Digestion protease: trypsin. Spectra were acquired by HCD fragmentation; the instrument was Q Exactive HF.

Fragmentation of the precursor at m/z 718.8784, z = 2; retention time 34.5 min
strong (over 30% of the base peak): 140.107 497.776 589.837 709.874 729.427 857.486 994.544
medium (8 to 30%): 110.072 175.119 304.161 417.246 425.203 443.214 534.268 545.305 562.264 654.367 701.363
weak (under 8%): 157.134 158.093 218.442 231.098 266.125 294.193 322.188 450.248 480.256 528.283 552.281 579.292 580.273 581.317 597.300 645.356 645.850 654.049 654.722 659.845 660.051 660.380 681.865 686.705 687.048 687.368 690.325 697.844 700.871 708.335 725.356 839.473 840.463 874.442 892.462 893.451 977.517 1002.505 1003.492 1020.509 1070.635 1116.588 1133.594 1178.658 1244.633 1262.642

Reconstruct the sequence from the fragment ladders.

Taking the precursor at m/z 718.8784 with its charge of 2+, we get a neutral mass of 1435.742 Da.

From a start of water plus a proton (19.018), the y ions read from the C-terminal end:
y1 175.119: +156.101 = R
y2 304.161: +129.042 = E
y3 417.246: +113.085 = L/I
y4 545.305: +128.059 = Q
y? 729.427: +184.122 = a mass that would fit A + L/I
y? 857.486: +128.059 = Q
y? 994.544: +137.058 = H
y? 1178.658: +184.114 = a mass that would fit A + L/I
Mass difference, last y ion to MH+: 258.09 = possibly E + E

Start at 1.007 (a proton) and follow the b series from the N-terminus:
b? 443.214: +442.207 = residues not identified by this step
b? 580.273: +137.059 = H
b? 708.335: +128.062 = Q
b? 892.462: +184.127 = a mass that would fit A + L/I
b? 1020.509: +128.047 = Q
b? 1133.594: +113.085 = L/I
b? 1262.642: +129.048 = E
Delta (MH+ - H2O - last b): 156.10 = R

Partial sequence: (258.09 Da)(184.114 Da)HQ(184.127 Da)QLER. Mass does not tell L from I, so L stands for either.

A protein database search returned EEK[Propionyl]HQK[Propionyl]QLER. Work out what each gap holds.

258.09: EE, 258.085 by calculation
184.114: K[Propionyl], 184.121 by calculation
184.127: K[Propionyl], 184.121 by calculation
The peptide's calculated mass is 1435.742 Da.

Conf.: high
Peak labels:
175.119 → y1
304.161 → y2
417.246 → y3
545.305 → y4
729.427 → y5
857.486 → y6
994.544 → y7
497.776 → y7++
1178.658 → y8
589.837 → y8++
443.214 → b3
580.273 → b4
708.335 → b5
892.462 → b6
1020.509 → b7
1133.594 → b8
1262.642 → b9
158.093 → y1-NH3
528.283 → y4-NH3
839.473 → y6-H2O
840.463 → y6-NH3
977.517 → y7-NH3
645.356 → y9-H2O++
645.850 → y9-NH3++
425.203 → b3-H2O
562.264 → b4-H2O
690.325 → b5-H2O
874.442 → b6-H2O
1002.505 → b7-H2O
1003.492 → b7-NH3
1244.633 → b9-H2O
231.098 → a2
552.281 → a4
709.874 → prec-H2O++
266.125 → int. HQ
294.193 → int. K[Propionyl]H-CO
322.188 → int. K[Propionyl]H
450.248 → int. K[Propionyl]HQ
579.292 → int. EK[Propionyl]HQ
110.072 → imm H